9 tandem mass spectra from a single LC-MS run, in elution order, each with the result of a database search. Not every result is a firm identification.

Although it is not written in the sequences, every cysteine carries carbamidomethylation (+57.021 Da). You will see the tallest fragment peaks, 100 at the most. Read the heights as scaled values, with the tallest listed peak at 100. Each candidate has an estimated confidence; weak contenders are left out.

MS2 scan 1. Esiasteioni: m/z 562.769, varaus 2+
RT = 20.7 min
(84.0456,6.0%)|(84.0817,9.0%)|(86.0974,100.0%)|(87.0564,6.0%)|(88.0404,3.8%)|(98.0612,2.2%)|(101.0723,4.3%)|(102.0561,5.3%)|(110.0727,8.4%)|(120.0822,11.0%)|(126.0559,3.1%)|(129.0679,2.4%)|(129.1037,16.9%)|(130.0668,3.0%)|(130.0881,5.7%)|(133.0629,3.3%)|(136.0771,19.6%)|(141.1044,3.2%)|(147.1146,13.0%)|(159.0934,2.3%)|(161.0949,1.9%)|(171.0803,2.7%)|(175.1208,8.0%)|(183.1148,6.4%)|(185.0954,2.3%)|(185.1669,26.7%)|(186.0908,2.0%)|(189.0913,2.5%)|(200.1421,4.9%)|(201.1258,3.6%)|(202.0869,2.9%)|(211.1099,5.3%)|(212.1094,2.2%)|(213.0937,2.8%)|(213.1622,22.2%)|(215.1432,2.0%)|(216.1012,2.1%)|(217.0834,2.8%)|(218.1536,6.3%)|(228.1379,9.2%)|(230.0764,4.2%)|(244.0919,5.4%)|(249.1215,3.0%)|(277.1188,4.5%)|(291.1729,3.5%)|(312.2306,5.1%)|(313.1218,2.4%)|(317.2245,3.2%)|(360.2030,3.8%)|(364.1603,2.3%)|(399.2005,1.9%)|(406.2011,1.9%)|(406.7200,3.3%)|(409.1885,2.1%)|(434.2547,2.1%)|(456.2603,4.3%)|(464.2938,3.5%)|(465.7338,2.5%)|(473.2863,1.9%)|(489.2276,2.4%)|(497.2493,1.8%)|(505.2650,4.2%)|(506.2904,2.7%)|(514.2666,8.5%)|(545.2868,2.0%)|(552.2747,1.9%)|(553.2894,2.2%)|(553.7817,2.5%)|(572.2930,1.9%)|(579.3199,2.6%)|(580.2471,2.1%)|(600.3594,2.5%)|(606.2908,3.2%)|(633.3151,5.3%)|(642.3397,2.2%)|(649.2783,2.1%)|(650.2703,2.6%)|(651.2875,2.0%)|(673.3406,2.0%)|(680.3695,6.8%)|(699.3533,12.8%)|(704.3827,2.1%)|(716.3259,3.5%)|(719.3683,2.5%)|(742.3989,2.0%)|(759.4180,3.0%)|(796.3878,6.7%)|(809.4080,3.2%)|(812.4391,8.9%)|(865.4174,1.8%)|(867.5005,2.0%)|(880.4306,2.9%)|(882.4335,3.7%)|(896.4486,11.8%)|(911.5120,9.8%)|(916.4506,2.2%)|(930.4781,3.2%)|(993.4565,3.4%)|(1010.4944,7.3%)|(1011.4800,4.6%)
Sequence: DNVYCIGQR [likely]
Assignments:
mz,ion
86.0974,L/I immonium
136.0771,Y immonium
175.1208,y1
796.3878,y6
87.0564,N immonium
84.0456,Q-NH3 immonium
633.3151,y5
101.0723,Q immonium
456.2603,y4-NH3
230.0764,b2
88.0404,a1
360.2030,y3
202.0869,a2
473.2863,y4

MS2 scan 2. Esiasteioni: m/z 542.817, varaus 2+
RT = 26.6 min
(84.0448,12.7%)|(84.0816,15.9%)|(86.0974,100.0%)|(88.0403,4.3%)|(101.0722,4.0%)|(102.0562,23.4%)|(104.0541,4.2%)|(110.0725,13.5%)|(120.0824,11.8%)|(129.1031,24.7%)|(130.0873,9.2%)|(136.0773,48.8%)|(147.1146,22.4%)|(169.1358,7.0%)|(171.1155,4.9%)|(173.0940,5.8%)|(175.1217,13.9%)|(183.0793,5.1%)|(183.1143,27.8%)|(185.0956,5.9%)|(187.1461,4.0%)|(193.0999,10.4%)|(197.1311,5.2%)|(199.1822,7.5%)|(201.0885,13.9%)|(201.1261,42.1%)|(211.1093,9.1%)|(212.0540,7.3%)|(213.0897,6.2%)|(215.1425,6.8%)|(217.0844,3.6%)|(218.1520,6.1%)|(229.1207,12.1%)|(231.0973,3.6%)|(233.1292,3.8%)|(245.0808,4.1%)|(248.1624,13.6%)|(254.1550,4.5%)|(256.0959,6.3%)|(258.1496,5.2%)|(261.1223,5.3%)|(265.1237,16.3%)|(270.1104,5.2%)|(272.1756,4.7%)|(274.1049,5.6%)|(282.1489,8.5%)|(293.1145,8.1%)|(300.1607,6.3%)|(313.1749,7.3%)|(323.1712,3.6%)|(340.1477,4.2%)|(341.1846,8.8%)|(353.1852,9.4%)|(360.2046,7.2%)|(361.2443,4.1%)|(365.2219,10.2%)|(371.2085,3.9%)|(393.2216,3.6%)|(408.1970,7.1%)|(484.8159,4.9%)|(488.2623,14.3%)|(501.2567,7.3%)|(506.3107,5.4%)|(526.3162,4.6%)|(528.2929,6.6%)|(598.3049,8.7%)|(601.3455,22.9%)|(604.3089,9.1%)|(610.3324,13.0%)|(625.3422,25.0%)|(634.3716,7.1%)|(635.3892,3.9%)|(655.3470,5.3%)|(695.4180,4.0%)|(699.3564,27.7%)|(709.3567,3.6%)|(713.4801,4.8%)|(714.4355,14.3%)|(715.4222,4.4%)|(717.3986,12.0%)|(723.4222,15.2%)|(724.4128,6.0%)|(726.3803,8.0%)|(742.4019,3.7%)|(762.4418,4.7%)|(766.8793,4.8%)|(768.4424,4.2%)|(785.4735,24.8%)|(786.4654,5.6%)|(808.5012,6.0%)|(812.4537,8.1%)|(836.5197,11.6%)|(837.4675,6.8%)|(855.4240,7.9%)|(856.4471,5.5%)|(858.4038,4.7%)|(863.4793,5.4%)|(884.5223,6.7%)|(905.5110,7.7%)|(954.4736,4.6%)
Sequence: EAVALLQGQR [confident]
Assignments:
mz,ion
86.0974,L/I immonium
785.4735,y7
102.0562,a1
601.3455,y5
488.2623,y4
714.4355,y6
201.0885,b2
175.1217,y1
84.0448,E-H2O immonium
353.1852,b4-H2O
282.1489,b3-H2O
360.2046,y3
884.5223,y8
300.1607,b3
173.0940,a2
183.0793,b2-H2O
768.4424,y7-NH3
101.0722,Q immonium

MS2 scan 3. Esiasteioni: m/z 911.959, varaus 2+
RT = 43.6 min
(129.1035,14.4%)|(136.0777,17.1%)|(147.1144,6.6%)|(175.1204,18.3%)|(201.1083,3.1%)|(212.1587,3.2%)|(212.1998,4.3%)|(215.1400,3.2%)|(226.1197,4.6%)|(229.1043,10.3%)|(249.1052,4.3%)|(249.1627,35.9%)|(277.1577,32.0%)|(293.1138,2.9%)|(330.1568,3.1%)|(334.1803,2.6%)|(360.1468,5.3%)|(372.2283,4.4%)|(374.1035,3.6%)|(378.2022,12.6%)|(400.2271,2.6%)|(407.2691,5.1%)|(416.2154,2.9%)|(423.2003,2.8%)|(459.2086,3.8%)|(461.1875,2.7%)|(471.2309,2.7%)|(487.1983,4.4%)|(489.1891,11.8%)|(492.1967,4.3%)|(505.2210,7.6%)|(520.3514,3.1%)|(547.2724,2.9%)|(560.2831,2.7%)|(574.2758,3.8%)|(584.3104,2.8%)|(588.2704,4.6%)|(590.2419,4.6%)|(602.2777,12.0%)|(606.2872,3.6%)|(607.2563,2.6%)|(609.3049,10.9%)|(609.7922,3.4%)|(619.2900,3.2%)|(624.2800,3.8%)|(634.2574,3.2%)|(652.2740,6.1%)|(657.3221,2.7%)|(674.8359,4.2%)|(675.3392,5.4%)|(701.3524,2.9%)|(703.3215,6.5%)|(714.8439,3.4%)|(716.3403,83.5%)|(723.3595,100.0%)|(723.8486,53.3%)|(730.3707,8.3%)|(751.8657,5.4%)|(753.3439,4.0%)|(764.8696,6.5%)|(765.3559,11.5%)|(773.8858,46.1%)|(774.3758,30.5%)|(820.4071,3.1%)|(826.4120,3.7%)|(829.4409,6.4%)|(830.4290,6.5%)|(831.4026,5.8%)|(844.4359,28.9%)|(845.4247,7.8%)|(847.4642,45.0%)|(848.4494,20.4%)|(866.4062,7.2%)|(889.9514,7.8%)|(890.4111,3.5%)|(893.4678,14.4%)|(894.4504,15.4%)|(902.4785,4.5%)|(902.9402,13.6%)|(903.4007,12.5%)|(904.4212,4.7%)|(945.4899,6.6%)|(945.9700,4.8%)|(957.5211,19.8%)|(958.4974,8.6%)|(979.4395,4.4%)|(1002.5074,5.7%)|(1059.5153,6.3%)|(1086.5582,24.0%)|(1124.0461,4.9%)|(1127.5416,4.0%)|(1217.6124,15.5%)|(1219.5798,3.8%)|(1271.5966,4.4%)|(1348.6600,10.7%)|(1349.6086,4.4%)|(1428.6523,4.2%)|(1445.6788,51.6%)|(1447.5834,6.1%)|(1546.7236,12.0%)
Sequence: YITPMMELKPNAGSDR [confident]
Assignments:
mz,ion
723.3595,y13 2+
716.3403,y7
723.8486,b13 2+
1445.6788,y13
773.8858,y14 2+
249.1627,a2
277.1577,b2
844.4359,y8
1086.5582,y10
957.5211,y9
175.1204,y1
136.0777,Y immonium
1217.6124,y11
902.9402,parent-H2O 2+
378.2022,b3
1546.7236,y14
602.2777,int. PMMEL
489.1891,int. PMME
765.3559,y14-NH3 2+
609.3049,y11 2+
1348.6600,y12
229.1043,int. PM
730.3707,int. PMMELK
505.2210,int. MMEL
830.4290,y15 2+
764.8696,y14-H2O 2+
675.3392,y12 2+ isotope
360.1468,y3-NH3
1428.6523,y13-NH3
674.8359,y12 2+
826.4120,y8-H2O
606.2872,b5
714.8439,b13-H2O 2+
619.2900,y6
215.1400,int. IT
201.1083,int. PM-CO

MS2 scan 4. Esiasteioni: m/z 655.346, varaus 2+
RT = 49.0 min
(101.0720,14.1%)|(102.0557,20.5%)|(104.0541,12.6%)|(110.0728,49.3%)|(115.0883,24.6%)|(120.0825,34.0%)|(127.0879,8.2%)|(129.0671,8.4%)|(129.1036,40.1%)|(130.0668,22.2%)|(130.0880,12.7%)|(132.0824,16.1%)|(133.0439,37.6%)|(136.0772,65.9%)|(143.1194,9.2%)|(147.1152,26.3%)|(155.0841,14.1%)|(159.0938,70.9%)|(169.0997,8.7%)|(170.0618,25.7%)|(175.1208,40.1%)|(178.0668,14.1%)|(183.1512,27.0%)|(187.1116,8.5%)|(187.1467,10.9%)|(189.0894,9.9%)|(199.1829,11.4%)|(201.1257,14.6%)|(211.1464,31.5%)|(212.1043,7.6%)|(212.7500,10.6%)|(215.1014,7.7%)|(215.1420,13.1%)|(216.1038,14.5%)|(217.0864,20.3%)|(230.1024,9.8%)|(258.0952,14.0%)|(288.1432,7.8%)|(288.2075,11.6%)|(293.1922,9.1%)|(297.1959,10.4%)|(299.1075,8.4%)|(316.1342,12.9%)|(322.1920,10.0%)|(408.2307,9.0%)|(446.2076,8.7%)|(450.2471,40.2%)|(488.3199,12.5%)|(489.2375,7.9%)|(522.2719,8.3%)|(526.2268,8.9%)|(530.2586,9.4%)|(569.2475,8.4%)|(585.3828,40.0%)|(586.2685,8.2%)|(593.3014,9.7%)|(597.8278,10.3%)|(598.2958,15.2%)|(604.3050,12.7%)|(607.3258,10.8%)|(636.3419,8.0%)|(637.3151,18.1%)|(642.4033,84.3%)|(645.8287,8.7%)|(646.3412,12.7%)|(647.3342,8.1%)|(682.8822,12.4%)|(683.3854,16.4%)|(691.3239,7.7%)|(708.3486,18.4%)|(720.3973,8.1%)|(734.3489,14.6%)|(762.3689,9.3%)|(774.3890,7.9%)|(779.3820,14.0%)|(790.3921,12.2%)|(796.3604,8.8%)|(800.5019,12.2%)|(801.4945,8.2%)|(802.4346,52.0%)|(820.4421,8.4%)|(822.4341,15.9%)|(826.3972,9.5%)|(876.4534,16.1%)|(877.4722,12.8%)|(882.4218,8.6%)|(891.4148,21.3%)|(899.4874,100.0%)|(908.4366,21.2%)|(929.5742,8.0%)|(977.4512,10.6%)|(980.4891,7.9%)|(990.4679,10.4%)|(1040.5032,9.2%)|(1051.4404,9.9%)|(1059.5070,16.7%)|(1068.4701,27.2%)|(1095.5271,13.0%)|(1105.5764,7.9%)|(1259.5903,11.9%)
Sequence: LTDSASVLDNFK [possible]
Assignments:
mz,ion
129.1036,y1-H2O
120.0825,F immonium
147.1152,y1
876.4534,y8-NH3
822.4341,y7
215.1420,b2
1095.5271,y10
646.3412,parent-H2O 2+
130.0880,y1-NH3
187.1467,a2
408.2307,y3
636.3419,y5
980.4891,y9

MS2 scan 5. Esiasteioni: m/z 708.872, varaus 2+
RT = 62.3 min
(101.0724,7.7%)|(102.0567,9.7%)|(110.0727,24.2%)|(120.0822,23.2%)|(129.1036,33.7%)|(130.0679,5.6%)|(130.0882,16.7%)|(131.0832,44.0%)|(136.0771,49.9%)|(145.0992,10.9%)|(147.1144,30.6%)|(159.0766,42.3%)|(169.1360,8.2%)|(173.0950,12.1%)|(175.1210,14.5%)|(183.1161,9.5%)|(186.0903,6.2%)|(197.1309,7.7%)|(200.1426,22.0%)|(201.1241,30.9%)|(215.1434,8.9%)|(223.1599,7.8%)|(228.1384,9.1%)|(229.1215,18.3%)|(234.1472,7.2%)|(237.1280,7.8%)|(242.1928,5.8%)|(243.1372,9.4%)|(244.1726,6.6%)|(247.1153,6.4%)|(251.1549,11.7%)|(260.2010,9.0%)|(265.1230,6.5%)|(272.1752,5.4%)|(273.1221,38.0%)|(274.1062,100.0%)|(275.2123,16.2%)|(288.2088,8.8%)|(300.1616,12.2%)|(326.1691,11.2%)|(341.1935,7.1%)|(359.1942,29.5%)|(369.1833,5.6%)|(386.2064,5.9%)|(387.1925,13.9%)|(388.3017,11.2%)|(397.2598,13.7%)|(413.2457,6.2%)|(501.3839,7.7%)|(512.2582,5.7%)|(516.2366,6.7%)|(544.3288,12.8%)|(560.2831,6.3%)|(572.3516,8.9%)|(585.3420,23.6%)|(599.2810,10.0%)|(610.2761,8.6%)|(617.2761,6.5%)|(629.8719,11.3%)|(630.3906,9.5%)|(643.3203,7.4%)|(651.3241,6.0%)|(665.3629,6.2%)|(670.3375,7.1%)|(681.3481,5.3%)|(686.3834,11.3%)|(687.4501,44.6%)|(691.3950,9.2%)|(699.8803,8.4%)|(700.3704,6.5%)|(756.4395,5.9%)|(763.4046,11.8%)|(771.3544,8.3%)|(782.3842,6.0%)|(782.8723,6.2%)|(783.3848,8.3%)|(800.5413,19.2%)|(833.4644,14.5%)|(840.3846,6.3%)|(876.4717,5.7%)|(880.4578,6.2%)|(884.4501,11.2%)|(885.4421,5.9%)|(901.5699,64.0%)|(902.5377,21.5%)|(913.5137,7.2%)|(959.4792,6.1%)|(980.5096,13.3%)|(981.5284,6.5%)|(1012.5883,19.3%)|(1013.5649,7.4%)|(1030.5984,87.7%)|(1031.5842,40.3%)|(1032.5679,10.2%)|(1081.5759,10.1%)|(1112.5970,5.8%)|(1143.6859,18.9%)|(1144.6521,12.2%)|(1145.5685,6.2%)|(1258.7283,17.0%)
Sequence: TAYTFFTPNNIK [probable]
Assignments:
mz,ion
136.0771,Y immonium
129.1036,y1-H2O
147.1144,y1
585.3420,y5
120.0822,F immonium
130.0882,y1-NH3
833.4644,y7
980.5096,y8
173.0950,b2
686.3834,y6
145.0992,a2
1081.5759,y9
260.2010,y2

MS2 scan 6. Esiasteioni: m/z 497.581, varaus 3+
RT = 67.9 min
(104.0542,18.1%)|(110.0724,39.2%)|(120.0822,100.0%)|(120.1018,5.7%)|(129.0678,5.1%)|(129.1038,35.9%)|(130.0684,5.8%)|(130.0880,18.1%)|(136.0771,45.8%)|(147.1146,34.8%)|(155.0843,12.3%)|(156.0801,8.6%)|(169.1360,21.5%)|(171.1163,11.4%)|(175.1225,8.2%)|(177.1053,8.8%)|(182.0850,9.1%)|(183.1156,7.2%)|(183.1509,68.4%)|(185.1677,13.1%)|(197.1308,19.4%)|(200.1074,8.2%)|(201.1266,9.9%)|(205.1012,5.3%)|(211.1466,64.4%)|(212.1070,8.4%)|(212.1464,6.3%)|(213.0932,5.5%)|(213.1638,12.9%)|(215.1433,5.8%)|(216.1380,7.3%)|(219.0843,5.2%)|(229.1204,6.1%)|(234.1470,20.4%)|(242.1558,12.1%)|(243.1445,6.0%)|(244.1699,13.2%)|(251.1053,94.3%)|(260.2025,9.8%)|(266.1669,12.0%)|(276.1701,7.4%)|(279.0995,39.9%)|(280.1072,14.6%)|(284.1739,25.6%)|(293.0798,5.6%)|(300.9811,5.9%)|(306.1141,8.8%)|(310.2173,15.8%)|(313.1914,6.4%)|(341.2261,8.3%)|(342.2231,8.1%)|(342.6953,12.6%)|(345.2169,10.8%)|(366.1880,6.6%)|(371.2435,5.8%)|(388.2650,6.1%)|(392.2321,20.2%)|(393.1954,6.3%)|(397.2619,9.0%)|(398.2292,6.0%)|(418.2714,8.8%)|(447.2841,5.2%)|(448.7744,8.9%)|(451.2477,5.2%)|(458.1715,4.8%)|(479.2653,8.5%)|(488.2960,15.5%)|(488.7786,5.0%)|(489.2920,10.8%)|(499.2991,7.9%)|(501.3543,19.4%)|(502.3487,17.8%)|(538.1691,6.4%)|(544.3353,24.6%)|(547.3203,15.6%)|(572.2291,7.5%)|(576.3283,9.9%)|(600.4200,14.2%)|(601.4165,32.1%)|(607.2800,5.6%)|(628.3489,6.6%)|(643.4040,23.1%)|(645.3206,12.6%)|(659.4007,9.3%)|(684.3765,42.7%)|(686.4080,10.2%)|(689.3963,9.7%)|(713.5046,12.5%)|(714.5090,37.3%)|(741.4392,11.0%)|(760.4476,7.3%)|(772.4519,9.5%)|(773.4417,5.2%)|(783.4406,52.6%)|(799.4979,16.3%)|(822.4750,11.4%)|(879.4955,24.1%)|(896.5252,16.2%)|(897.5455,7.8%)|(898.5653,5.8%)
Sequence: NPDMNFEVFIHK [probable]
Assignments:
mz,ion
120.0822,F immonium
110.0724,H immonium
129.1038,y1-H2O
147.1146,y1
284.1739,y2
544.3353,y4
643.4040,y5
104.0542,M immonium
130.0880,y1-NH3
266.1669,y2-H2O
772.4519,y6
397.2619,y3
212.1070,b2
572.2291,b5
451.2477,y7-H2O 2+
458.1715,b4

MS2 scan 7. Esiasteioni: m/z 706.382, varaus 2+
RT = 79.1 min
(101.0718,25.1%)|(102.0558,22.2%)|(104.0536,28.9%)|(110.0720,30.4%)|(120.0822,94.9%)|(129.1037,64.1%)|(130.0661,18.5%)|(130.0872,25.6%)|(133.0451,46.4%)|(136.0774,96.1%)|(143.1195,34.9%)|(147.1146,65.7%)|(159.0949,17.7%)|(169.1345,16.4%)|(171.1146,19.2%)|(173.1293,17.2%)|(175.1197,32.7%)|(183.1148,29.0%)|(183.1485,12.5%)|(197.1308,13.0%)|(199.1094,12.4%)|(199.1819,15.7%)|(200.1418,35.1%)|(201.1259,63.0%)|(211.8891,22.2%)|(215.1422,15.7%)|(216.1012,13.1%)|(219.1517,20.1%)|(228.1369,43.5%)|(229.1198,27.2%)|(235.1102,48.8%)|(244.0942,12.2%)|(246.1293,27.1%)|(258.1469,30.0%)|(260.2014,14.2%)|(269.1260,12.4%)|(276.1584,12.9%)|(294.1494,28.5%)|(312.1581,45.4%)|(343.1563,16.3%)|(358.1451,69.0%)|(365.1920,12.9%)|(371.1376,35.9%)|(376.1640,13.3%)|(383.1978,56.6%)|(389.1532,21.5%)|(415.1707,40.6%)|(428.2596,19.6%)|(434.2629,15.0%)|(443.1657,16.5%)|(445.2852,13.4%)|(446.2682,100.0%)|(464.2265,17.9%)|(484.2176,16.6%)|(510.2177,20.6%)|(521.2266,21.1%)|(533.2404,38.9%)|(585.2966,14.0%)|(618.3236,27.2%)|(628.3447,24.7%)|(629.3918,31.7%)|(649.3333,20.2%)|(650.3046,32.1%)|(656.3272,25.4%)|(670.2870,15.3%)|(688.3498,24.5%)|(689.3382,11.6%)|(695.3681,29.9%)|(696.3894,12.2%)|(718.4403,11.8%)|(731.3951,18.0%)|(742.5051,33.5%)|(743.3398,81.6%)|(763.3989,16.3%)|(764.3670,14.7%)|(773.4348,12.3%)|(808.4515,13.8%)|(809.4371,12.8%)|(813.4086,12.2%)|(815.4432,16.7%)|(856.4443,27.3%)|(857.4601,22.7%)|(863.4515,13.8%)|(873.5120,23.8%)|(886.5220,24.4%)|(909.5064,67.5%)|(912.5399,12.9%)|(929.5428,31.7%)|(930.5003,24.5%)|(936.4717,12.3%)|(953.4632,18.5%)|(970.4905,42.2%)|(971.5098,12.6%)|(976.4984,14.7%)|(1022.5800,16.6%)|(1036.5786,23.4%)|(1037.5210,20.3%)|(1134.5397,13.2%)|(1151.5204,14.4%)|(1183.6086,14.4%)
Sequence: EVCITIFNSSIK isolated at M+1 [confident]
Assignments:
mz,ion
120.0822,F immonium
909.5064,y8
147.1146,y1
129.1037,y1-H2O
201.1259,a2
133.0451,C(cam) immonium
371.1376,b3-H2O
695.3681,y6
229.1198,b2
130.0872,y1-NH3
102.0558,a1
389.1532,b3
484.2176,b4-H2O
1022.5800,y9
434.2629,y4
1151.5204,b10
260.2014,y2
808.4515,y7

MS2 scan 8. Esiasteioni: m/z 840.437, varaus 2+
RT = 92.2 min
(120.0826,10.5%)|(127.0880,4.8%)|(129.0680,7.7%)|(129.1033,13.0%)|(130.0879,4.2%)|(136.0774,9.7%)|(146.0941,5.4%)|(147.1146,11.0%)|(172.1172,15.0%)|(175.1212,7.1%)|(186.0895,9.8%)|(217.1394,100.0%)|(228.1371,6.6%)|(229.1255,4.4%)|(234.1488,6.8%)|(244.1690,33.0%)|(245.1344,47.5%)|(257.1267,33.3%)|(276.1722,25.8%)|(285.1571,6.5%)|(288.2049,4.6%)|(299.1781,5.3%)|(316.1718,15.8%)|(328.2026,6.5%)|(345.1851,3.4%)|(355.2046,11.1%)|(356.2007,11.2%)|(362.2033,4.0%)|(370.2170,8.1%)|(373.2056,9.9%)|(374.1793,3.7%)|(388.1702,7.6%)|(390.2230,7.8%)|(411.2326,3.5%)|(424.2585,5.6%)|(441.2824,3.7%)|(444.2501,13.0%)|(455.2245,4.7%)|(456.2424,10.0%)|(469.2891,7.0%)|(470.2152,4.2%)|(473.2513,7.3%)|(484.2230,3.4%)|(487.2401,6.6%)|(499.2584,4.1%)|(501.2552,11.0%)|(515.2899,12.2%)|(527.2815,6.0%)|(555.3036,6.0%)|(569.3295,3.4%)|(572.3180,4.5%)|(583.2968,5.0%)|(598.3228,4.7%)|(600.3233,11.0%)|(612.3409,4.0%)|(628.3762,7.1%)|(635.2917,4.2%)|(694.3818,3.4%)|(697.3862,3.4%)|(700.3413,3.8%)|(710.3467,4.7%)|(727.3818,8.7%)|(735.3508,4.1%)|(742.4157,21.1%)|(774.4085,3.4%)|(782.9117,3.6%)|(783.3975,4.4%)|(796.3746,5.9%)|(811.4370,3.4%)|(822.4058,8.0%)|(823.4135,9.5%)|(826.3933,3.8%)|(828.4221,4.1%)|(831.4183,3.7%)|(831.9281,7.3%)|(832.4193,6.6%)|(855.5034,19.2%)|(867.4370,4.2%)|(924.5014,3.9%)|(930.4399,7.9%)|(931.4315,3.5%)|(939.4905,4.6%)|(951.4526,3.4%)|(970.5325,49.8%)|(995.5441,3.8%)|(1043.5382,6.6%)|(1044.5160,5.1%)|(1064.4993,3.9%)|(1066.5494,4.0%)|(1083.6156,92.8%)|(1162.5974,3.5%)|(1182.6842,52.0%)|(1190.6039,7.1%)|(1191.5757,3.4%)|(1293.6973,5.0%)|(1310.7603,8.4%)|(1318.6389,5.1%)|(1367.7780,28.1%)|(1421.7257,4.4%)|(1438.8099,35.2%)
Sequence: DREWLTELFQQSK [possible]
Assignments:
mz,ion
129.1033,y1-H2O
147.1146,y1
120.0826,F immonium
930.4399,b7
831.9281,parent-NH3 2+
1190.6039,b9
234.1488,y2
1043.5382,b8
1318.6389,b10
783.3975,b6-H2O
130.0879,y1-NH3
362.2033,y3
700.3413,b5
831.4183,parent-H2O 2+
782.9117,y12 2+
1162.5974,a9
774.4085,y12-NH3 2+
345.1851,y3-NH3

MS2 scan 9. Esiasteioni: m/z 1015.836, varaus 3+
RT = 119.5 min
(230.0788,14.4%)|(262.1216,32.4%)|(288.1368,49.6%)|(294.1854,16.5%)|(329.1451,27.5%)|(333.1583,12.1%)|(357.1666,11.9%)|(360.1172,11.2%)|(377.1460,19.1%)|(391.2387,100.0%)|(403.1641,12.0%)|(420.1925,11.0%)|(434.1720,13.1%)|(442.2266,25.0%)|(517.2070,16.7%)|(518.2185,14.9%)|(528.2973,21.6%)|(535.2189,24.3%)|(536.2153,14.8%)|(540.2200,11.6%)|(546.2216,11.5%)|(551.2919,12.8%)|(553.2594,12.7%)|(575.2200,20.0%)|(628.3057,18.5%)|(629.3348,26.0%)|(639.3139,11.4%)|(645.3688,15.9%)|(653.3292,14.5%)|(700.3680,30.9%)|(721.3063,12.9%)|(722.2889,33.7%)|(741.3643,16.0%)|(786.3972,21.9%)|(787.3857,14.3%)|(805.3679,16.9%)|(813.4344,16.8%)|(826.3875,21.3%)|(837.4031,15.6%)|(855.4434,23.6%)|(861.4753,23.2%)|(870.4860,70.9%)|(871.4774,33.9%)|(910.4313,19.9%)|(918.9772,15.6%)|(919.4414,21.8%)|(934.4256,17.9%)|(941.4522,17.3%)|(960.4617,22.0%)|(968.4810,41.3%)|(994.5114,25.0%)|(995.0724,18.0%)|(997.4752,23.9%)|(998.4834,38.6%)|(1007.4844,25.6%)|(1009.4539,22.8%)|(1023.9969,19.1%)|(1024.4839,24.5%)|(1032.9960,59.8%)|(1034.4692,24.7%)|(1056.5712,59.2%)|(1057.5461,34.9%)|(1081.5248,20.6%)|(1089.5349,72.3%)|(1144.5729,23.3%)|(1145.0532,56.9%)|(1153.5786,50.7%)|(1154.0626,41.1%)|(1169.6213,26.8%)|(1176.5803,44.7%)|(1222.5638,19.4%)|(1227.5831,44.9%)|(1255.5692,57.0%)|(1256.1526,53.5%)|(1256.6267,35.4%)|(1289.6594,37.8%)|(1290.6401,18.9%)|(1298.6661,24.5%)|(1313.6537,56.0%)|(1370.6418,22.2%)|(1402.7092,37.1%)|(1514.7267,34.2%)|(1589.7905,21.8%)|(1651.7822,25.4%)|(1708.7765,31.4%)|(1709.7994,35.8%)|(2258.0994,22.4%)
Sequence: GTFNDGFQIEVQGHTDELWGLATHPFK isolated at M+1 [probable]
Assignments:
mz,ion
391.2387,y3
1089.5349,y19 2+
870.4860,y8
1032.9960,y18 2+
1056.5712,y9
1145.0532,y20-NH3 2+
1153.5786,y20 2+
288.1368,b3-H2O
968.4810,y17 2+
722.2889,b7-NH3
700.3680,y6
629.3348,y5
1298.6661,y11
1024.4839,y18-NH3 2+
535.2189,b5
1144.5729,y20-H2O 2+
528.2973,y4
575.2200,b6-NH3
910.4313,y16-NH3 2+
1023.9969,y18-H2O 2+
377.1460,int. FND
517.2070,b5-H2O
294.1854,y2
721.3063,b7-H2O
333.1583,int. GFQ
403.1641,b4-NH3
420.1925,b4

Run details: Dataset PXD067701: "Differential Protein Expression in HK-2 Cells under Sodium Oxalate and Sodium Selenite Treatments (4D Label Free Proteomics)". The sample under study is from Homo sapiens. The sample: strain: HK-2; material: cells. The proteins were cleaved with trypsin. Instrument: Q Exactive, HCD.